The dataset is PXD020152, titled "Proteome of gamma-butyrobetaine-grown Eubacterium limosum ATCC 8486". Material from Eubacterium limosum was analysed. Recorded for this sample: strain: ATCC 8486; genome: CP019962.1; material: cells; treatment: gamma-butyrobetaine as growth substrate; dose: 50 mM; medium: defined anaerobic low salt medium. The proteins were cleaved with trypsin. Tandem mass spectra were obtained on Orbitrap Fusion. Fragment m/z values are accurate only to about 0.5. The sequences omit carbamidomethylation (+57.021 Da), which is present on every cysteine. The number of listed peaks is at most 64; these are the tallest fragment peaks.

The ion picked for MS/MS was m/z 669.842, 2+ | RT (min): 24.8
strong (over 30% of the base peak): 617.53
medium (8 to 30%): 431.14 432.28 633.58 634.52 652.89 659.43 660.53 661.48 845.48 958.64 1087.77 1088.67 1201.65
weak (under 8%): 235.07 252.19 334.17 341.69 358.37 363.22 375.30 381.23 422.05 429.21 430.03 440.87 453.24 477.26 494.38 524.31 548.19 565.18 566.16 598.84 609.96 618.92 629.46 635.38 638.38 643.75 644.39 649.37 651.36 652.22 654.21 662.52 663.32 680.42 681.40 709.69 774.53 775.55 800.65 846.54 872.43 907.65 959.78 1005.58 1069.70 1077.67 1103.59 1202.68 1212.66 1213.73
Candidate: HNEIADNLGISR, 99%
Mods: none | Molecular formula: C55H91N19O20 | Monoisotopic mass: 1337.6688 Da | Bond coverage: 9 of 11 | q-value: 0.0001 | Precursor neutral mass: 1337.669 Da
Ions assigned: y(8) (845.48), y(10) (1087.77), y(9) (958.64), y(6) (659.43), y(11) (1201.65), y(4) (432.28), y(7) (774.53), b(3)-H2O (363.22), y(11) 13C (1202.68), b(4) (494.38), y(8) 13C (846.54), b(6) (680.42), b(3) (381.23), b(8) (907.65), y(7) 13C (775.55), y(3) (375.30), y(9) 13C (959.78), b(2) (252.19), b(10) (1077.67), b(6)-NH3 (663.32), b(6) 13C (681.40), y(10)-H2O (1069.70), b(4)-NH3 (477.26)